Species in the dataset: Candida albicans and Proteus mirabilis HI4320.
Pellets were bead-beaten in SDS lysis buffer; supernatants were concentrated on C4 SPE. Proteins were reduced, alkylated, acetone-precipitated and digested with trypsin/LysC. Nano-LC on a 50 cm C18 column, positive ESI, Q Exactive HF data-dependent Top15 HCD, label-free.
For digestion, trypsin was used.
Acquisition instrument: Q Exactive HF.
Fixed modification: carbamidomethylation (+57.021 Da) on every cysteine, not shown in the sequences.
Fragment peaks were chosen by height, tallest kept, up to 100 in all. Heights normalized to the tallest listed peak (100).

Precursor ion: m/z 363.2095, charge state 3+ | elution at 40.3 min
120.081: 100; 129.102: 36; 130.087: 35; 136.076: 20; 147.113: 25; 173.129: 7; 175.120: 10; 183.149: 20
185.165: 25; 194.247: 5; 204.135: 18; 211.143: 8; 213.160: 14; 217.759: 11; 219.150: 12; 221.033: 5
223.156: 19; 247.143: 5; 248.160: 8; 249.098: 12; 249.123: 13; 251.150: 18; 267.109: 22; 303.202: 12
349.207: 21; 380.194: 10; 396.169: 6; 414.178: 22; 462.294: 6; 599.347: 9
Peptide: IVFEHITTK (prob. 99%)
Chemical formula: C51H82N12O14
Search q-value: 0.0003
Protein match: Dihydroorotase (pyrC, B4EYX5)
Precursor neutral mass: 1086.607 Da
Residues the ladder does not order: I1-V2, F3-E4
Assigned peaks: Imm-F (120.081), y1-H2O (129.102), y1-NH3 (130.087), y1 (147.113), a2 (185.165), internal-EH (267.109), internal-FEH (414.178), y3 (349.207), internal-HI-CO (223.156), internal-HI (251.150), b2 (213.160), internal-EH-H2O (249.098), internal-VF-CO (219.150), internal-EHI (380.194), y5 (599.347), y2 (248.160), y4 (462.294), internal-VF (247.143)